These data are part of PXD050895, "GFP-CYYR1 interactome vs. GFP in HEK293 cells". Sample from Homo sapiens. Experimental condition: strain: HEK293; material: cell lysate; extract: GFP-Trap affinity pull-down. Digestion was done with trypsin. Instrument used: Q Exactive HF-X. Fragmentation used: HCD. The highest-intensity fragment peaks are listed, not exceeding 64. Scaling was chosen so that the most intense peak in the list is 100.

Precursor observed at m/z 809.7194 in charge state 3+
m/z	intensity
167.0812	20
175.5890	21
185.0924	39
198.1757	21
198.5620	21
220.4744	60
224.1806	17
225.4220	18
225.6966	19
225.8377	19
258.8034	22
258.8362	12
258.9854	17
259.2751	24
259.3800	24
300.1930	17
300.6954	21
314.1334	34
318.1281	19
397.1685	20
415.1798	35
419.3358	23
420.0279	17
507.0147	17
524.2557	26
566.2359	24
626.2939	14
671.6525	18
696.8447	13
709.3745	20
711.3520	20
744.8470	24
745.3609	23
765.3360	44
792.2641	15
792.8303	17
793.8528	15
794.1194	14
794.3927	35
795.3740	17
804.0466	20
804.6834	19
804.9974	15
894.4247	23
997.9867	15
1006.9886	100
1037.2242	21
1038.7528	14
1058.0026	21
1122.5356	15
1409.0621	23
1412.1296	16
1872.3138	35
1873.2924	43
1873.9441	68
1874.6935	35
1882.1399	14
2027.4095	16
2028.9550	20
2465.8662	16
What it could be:
1. PSETPQAEVGPTGCPHRSGPHSAK | 0.90
Modified residues: none | Mass error: -1.4 ppm | Share of listed intensity explained: 27% | Bonds covered: 6 of 23 | Source protein: Cystathionine beta-synthase (CBS, P35520) | Precursor neutral mass: 2426.136 Da | Stretches of unproven order: P1-S2, P5-Q6, A7-E8, G10-K24
Fragment annotation: 1006.9886 y20^2; 185.0924 b2; 415.1798 b4; 794.3927 y16^2; 314.1334 b3; 744.8470 y15^2; 894.4247 y18^2; 167.0812 b2-H2O; 804.0466 precursor-NH3^3; 397.1685 b4-H2O; 318.1281 internal SET; 997.9867 y20-H2O^2